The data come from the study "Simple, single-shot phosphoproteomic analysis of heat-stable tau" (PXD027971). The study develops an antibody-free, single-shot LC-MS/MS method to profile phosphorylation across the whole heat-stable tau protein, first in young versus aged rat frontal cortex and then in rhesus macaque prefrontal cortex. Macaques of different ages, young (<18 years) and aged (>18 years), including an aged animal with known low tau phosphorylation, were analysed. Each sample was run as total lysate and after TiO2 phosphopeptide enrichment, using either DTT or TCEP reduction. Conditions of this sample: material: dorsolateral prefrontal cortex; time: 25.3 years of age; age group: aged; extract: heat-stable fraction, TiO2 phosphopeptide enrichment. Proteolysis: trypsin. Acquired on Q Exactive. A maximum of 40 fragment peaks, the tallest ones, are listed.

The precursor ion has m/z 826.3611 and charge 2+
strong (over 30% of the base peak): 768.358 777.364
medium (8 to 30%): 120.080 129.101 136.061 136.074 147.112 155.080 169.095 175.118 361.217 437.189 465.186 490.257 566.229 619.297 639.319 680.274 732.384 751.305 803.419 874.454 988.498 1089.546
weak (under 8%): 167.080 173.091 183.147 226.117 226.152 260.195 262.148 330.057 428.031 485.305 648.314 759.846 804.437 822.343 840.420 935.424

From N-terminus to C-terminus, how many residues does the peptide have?
The peptide has 14 residues.

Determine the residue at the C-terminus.
Arginine (R).

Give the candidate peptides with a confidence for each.
[-17.0265]-QFS[+79.9663]HTNAALEEVSR
Assignment confidence: 0.99
Runners-up: none found

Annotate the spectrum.
120.08 -> imm. F | 175.12 -> y1 | 262.15 -> y2 | 361.22 -> y3 | 465.19 -> b4-H3PO4 | 490.26 -> y4 | 566.23 -> b5-H3PO4 | 619.30 -> y5 | 648.31 -> y12-H3PO4++ | 680.27 -> b6-H3PO4 | 732.38 -> y6 | 751.31 -> b7-H3PO4 | 777.36 -> precursor-H3PO4++ | 803.42 -> y7 | 822.34 -> b8-H3PO4 | 874.45 -> y8 | 935.42 -> b9-H3PO4 | 988.50 -> y9 | 1089.55 -> y10

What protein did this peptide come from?
Reticulon (EGK_06080, G7NCQ8, Macaca mulatta), residues 314 to 327; number of other genes with the same peptide: 1.

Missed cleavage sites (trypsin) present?
None.

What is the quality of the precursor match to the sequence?
Taking 826.3592 as the calculated m/z, the error equals +2.3 ppm.